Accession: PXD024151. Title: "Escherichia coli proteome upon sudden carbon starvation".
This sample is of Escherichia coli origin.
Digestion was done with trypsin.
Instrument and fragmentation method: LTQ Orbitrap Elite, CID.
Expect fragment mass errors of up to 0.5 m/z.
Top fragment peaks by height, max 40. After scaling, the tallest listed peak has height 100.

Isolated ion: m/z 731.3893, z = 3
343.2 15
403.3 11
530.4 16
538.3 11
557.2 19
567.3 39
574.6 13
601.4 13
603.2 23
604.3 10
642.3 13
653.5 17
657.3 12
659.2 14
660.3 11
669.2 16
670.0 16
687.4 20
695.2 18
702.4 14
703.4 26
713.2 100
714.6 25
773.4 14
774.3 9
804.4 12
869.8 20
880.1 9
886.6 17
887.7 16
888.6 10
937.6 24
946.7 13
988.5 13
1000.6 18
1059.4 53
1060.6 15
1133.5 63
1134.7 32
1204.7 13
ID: TDKMQSLALAPVGNLDSYIR
Confidence: fairly confident
Mods: none
Error: +7.0 ppm
Matched intensity: 46%
Backbone bonds with an ion: 7 of 19
Measured neutral mass: 2191.146 Da
Residues the ladder does not order: T1-L7, P11-V12, N14-D16, S17-R20
Interpreted peaks: y4 (538.3) | y8 (937.6) | y10 (1133.5) | y10^2 (567.3) | y11 (1204.7) | y11^2 (603.2) | y12^2 (659.2) | y13^2 (695.2) | b7 (804.4) | b10 (1059.4) | b10^2 (530.4) | b13^2 (657.3) | b19-18^2 (1000.6) | b9 or y18^2 (988.5) | b10 iso1 (1060.6) | y10 iso1 (1134.7)